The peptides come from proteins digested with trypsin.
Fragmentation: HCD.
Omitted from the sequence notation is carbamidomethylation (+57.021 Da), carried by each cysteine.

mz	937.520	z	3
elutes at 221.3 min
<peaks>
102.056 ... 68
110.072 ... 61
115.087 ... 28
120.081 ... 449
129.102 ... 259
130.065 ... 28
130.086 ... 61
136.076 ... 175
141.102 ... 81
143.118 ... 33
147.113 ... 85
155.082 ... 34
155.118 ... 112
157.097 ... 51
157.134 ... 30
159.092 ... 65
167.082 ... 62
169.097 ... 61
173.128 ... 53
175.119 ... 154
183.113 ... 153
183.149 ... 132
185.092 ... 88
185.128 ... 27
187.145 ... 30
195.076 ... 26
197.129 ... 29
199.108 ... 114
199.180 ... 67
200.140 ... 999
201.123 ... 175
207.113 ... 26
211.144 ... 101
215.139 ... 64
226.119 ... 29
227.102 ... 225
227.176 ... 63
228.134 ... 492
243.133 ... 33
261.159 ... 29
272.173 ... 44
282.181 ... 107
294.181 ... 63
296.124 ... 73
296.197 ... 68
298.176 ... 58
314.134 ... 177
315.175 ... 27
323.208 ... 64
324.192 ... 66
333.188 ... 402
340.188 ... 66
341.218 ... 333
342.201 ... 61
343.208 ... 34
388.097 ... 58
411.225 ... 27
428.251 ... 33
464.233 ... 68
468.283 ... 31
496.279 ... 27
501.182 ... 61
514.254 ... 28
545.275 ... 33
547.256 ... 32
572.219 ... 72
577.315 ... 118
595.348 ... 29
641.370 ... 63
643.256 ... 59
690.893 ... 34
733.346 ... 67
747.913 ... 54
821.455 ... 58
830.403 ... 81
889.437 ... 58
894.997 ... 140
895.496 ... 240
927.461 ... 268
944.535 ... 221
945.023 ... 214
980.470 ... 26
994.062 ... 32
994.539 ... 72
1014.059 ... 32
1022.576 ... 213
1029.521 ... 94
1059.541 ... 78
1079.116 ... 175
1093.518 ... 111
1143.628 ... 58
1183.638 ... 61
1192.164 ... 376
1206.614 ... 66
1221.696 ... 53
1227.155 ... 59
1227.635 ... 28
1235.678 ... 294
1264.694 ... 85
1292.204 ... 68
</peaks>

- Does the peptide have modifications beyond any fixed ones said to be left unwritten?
  No, none.

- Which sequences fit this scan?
  NLISPELGVVFFNVPEKLRLPDASR
Estimated confidence: 0.99

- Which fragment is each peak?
  200.14 a2 | 228.13 b2 | 120.08 imm(F) | 333.19 y3 | 1192.16 y21(2+) | 341.22 b3 | 1235.68 y22(2+) | 129.10 internal GV-CO | 895.50 y15(2+) M+1 | 227.10 internal PE | 944.54 y16(2+) | 1022.58 b10 | 314.13 internal SPE | 1079.12 y19(2+) | 201.12 internal IS | 175.12 y1 | 183.11 internal IS-H2O | 895.00 y15(2+) | 183.15 internal LP-CO | 199.11 internal PE-CO | 211.14 internal LP | 185.09 internal SP | 1264.69 y11-NH3 | 296.12 internal SPE-H2O | 1292.20 y23(2+) | 102.06 imm(E) | 199.18 internal LI-CO | 324.19 b3-NH3 | 340.19 internal PEL | 323.21 b3-H2O | 215.14 internal EL-CO | 641.37 y11(2+) | 227.18 internal LI | 167.08 internal SP-H2O | 1183.64 y21-NH3(2+) | 1227.16 y22-NH3(2+) | 1143.63 y20(2+) | 298.18 internal ISP | 821.46 y14(2+) | 747.91 y13(2+) | 173.13 internal IS-CO | 157.10 internal GV | 690.89 y12(2+) | 428.25 b4 | 243.13 internal EL | 545.28 y5 | 994.06 y17(2+) | 1014.06 y18-NH3(2+) | 468.28 internal PEKL | 197.13 internal VP | 595.35 internal PELGVV | 411.23 b4-NH3 | 496.28 internal PELGV | 315.18 y3-H2O

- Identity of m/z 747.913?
  Identity of m/z 747.913: y13(2+) - the last 13 residues (NVPEKLRLPDASR), charge 2+.

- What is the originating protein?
  Microtubule-associated protein 1A (MAP1A, P78559), residues 126 to 150.